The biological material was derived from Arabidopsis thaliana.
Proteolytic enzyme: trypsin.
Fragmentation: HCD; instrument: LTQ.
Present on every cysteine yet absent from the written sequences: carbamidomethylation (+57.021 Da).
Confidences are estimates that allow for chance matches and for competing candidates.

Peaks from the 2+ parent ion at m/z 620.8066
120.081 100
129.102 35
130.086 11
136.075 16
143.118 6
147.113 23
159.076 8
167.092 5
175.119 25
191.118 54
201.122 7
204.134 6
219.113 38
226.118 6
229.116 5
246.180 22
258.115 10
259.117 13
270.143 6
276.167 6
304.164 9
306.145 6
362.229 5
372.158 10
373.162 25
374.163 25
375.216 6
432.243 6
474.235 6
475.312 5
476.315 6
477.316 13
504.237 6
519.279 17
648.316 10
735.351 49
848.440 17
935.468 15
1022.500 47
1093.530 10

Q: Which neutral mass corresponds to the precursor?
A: Taking the proton mass 1.00728 off the m/z and then multiplying by 2 gives 1239.599 Da.

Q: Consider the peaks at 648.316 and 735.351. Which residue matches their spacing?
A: The gap equals 87.035 and corresponds to serine (S), which has a residue mass of 87.032.

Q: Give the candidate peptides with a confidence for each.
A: FASSLSESGEVK, very strong, 99%

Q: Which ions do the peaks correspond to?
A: y1 +K 147.113 | y2 +V 246.180 | y4 +GE 432.243 | y5 +S 519.279 | y6 +E 648.316 | y7 +S 735.351 | y8 +L 848.440 | y9 +S 935.468 | y10 +S 1022.500 | y11 +A 1093.530 | b2 +FA 219.113 | b3 +S 306.145 | y1-H2O 129.102 | y1-NH3 130.086 | a2 191.118 | internal-AS 159.076 | internal-SL 201.122 | internal-EV 229.116 | F immonium 120.081

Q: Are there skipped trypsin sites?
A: No missed sites.

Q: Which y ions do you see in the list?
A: y1, y2, y4, y5, y6, y7, y8, y9, y10 and y11.